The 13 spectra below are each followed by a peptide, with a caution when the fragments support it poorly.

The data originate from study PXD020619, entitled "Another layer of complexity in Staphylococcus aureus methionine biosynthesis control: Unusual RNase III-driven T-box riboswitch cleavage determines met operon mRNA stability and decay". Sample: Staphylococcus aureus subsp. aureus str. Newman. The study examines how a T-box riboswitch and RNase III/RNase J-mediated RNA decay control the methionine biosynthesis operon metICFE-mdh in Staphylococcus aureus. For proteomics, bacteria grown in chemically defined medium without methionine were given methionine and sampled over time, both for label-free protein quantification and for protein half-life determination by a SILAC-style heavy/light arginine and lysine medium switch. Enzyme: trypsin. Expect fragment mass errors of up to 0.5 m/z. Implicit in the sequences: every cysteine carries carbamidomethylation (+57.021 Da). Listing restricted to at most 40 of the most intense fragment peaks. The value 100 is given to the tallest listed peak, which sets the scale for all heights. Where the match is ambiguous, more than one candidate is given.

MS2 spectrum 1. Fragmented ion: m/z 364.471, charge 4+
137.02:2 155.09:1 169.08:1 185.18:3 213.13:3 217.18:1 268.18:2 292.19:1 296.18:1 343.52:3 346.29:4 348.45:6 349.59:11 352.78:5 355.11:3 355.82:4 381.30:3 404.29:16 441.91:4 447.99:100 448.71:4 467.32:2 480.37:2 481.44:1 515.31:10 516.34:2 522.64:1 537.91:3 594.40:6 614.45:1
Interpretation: LMR[Label:13C(6)15N(4)]PSK[Label:13C(6)15N(2)]DEVLIK[Label:13C(6)15N(2)]
Match probability: 99%
Theoretical neutral mass: 1453.8537 Da
Share of listed intensity explained: 62%
Matched peaks: 381.30: y3; 404.29: y10^3; 447.99: y11^3; 537.91: b9^2; 594.40: b10^2

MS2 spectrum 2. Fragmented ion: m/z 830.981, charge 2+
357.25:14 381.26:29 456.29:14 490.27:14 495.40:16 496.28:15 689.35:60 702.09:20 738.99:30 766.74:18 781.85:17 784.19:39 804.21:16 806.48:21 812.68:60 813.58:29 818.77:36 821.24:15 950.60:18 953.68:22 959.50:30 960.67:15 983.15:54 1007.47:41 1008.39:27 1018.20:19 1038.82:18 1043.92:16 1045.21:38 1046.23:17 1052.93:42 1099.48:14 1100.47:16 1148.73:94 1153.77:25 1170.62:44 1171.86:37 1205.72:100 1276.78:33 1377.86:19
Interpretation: ALVTAGPTIEVIDPVR[Label:13C(6)15N(4)]
Match probability: 99%
Theoretical neutral mass: 1659.9435 Da
Share of listed intensity explained: 39%
Matched peaks: 357.25: a4; 381.26: y3; 456.29: b5; 495.40: b6-H2O; 689.35: y13^2; 738.99: y14^2; 806.48: b9-H2O; 950.60: y8; 953.68: b10; 1148.73: y10; 1205.72: y11; 1276.78: y12; 1377.86: y13 or b14

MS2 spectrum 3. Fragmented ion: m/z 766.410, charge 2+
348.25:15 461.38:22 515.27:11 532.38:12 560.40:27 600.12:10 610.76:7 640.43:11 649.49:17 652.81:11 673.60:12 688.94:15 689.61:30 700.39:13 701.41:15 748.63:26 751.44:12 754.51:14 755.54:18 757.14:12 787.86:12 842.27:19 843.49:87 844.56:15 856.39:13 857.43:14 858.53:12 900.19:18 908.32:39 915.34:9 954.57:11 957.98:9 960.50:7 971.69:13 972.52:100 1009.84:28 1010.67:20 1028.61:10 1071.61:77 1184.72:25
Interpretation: AYLLVEPDLTFDK[Label:13C(6)15N(2)]
Match probability: 90%
Theoretical neutral mass: 1530.8061 Da
Share of listed intensity explained: 50%
Matched peaks: 348.25: b3; 461.38: b4; 532.38: a5; 560.40: b5; 649.49: y11^2; 689.61: b6; 843.49: y7; 844.56: y7 isotope; 972.52: y8; 1071.61: y9; 1184.72: y10

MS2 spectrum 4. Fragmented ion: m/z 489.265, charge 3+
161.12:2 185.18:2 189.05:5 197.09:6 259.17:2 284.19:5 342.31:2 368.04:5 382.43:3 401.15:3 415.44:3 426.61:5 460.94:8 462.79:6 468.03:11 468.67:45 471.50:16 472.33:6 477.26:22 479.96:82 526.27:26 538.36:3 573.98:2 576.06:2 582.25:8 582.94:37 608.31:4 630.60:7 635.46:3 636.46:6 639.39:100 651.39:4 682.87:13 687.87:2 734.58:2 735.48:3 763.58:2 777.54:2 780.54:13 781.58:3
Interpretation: TSLLMYNHTNK[Label:13C(6)15N(2)]K[Label:13C(6)15N(2)]
Match probability: 85%
Theoretical neutral mass: 1464.7730 Da
Share of listed intensity explained: 41%
Matched peaks: 189.05: b2; 284.19: b3-H2O; 415.44: b4; 460.94: y7^2; 526.27: y8^2; 582.94: y9^2; 639.39: y10^2; 682.87: y11^2

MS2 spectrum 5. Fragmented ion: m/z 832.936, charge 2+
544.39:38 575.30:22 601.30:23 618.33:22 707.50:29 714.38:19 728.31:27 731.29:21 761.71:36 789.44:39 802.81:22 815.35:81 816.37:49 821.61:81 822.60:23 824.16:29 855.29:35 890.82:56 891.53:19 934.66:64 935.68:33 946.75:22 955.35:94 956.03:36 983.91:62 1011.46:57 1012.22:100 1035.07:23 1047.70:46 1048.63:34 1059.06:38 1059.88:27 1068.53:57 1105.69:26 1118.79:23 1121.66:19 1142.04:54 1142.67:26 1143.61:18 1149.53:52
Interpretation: [Delta:H(2)C(2)]-QSFNDILNYGVQIK
Match probability: 35%
Matched peaks: 544.39: y5; 601.30: b5-NH3; 618.33: b5; 707.50: y6; 714.38: b6-NH3; 731.29: b6; 821.61: y7; 822.60: y7 isotope; 824.16: prec-H2O^2; 934.66: y8; 935.68: y8 isotope; 1047.70: y9; 1048.63: y9 isotope; 1121.66: b9

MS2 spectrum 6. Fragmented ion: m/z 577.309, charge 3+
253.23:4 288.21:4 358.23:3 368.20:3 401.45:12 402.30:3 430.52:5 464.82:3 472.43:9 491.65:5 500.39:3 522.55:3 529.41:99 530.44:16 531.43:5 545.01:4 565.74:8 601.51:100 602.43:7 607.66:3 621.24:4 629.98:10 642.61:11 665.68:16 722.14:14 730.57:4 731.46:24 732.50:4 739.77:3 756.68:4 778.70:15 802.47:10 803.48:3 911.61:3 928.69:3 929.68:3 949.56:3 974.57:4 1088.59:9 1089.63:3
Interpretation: [Delta:H(2)C(2)]-LLDYAEAGDNIGALLR
Match probability: 85%
Theoretical neutral mass: 1728.9046 Da
Share of listed intensity explained: 93%
Matched peaks: 253.23: b2; 288.21: y2; 368.20: b3; 401.45: y3; 402.30: y3 isotope; 430.52: b8^2; 464.82: y9^2; 472.43: y4; 500.39: y10^2; 529.41: y5; 530.44: y5 isotope; 531.43: b4; 545.01: b10^2; 601.51: b11^2; 602.43: b5; 629.98: b12^2; 642.61: y6; 665.68: b13^2; 722.14: b14^2; 730.57: y14-H2O^2; 731.46: b6; 732.50: b6 isotope; 756.68: y7; 778.70: b15^2; 802.47: b7; 803.48: b7 isotope; 911.61: y9-NH3; 928.69: y9; 974.57: b9; 1088.59: b10; 1089.63: b10 isotope

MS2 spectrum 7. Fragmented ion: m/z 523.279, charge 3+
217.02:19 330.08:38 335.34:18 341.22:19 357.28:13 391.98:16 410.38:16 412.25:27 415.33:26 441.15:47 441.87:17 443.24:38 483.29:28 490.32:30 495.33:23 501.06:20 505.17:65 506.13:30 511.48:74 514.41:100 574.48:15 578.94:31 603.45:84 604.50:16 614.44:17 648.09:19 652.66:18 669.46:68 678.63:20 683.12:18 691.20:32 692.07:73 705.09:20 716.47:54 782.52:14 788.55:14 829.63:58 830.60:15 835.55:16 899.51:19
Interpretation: QQLNAGTSVWAAGVR[Label:13C(6)15N(4)]
Match probability: 90%
Theoretical neutral mass: 1566.8142 Da
Share of listed intensity explained: 23%
Matched peaks: 335.34: y6^2; 341.22: y3; 357.28: b7^2; 391.98: b8-H2O^2; 412.25: y4; 441.15: b9-H2O^2; 483.29: y5; 578.94: b11^2; 614.44: b12^2; 669.46: y6; 899.51: b9

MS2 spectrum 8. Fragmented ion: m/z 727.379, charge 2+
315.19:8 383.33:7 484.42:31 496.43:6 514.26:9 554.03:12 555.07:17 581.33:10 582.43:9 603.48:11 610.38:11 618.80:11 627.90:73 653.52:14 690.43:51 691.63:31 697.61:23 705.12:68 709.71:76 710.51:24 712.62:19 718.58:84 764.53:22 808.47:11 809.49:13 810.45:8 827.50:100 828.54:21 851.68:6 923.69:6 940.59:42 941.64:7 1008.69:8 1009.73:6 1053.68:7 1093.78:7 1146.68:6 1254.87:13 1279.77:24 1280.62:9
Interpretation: AQSNLIHSNKADR
Match probability: 99%
Theoretical neutral mass: 1452.7433 Da
Share of listed intensity explained: 58%
Cleavage: one end was not made by the enzyme
Matched peaks: 383.33: b4-H2O; 496.43: b5-H2O; 514.26: b5; 603.48: y5; 610.38: b6-NH3; 627.90: y11^2; 690.43: y6; 718.58: prec-H2O^2; 764.53: b7; 809.49: y7-H2O; 827.50: y7; 828.54: y7 isotope; 851.68: b8; 923.69: y8-NH3; 940.59: y8; 941.64: y8 isotope; 1053.68: y9; 1093.78: b10; 1146.68: b11-H2O; 1254.87: y11; 1279.77: b12; 1280.62: b12 isotope

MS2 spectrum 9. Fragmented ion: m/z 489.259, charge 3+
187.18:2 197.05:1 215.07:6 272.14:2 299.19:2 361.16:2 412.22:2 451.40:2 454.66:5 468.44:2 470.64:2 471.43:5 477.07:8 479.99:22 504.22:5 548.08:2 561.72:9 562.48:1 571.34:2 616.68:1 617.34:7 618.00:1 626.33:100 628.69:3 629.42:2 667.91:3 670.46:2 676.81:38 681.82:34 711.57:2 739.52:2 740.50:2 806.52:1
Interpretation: LTEDVNSK[Label:13C(6)15N(2)]DTAVR[Label:13C(6)15N(4)]
Match probability: 50%
Other possibilities: ITEDVNSK[Label:13C(6)15N(2)]DTAVR[Label:13C(6)15N(4)] (confidence 50%)
Leucine and isoleucine cannot be told apart here.
Matched peaks under the best match: 187.18: a2; 215.07: b2; 454.66: y8^2; 504.22: y9^2; 561.72: y10^2; 571.34: y5; 617.34: y11-H2O^2; 626.33: y11^2; 667.91: y12-H2O^2; 676.81: y12^2

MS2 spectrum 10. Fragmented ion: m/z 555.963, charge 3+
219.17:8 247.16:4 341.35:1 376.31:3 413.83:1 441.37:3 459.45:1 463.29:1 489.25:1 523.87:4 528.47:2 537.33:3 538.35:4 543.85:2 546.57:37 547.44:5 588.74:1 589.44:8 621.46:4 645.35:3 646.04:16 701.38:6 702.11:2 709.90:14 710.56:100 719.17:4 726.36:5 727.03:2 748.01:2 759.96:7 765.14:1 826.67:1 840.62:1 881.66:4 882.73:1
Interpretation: FVELMEQGNPSLR[Label:13C(6)15N(4)]K[Label:13C(6)15N(2)]
Match probability: 90%
Theoretical neutral mass: 1664.8675 Da
Share of listed intensity explained: 59%
Matched peaks: 219.17: a2; 247.16: b2; 376.31: b3; 523.87: y9^2; 589.44: y10^2; 646.04: y11^2; 701.38: y12-H2O^2; 710.56: y12^2; 759.96: y13^2

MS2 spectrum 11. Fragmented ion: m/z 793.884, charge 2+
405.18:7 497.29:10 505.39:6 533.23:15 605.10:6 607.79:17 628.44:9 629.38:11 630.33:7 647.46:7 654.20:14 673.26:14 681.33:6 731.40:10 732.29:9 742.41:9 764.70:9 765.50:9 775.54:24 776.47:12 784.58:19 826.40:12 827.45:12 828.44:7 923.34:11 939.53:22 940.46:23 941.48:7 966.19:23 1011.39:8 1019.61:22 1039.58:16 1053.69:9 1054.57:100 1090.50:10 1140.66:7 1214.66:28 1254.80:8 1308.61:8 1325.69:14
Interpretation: AGIMCPEFAIGMGPK[Label:13C(6)15N(2)]
Match probability: 99%
Theoretical neutral mass: 1585.7546 Da
Share of listed intensity explained: 46%
Matched peaks: 497.29: y5; 505.39: a5; 533.23: b5; 607.79: y11^2; 630.33: b6; 673.26: y12^2; 681.33: y7; 939.53: y9-H2O; 940.46: y9-NH3; 941.48: y9-NH3 isotope; 1054.57: y10; 1090.50: b10; 1214.66: y11

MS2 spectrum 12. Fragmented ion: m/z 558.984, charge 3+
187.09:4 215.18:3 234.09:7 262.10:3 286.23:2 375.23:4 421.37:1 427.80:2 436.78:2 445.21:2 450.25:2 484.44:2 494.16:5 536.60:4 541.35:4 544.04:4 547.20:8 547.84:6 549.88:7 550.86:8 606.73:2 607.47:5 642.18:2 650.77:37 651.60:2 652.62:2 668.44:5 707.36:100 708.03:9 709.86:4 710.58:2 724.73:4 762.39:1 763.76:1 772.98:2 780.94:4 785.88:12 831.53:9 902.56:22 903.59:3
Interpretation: NFISLLDEPNVAAK[Label:13C(6)15N(2)]K[Label:13C(6)15N(2)]
Match probability: 99%
Theoretical neutral mass: 1673.9323 Da
Share of listed intensity explained: 55%
Matched peaks: 234.09: a2; 262.10: b2; 375.23: b3; 445.21: b4-NH3; 550.86: y10^2; 607.47: y11^2; 650.77: y12^2; 707.36: y13^2; 780.94: y14^2

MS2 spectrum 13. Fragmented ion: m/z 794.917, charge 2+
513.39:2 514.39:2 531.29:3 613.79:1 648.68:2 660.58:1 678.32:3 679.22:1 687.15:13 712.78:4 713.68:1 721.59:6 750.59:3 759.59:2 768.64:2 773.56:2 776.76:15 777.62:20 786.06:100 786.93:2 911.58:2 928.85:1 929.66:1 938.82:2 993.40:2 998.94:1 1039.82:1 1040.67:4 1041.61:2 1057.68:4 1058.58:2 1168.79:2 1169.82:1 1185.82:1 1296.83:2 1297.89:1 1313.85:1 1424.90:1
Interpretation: QSPFAQRIEQQQK as its M+1 isotope
Match probability: 99%
Theoretical neutral mass: 1586.8165 Da
Share of listed intensity explained: 8%
Matched peaks: 687.15: y11^2; 1296.83: b11-NH3; 1297.89: b11-NH3 isotope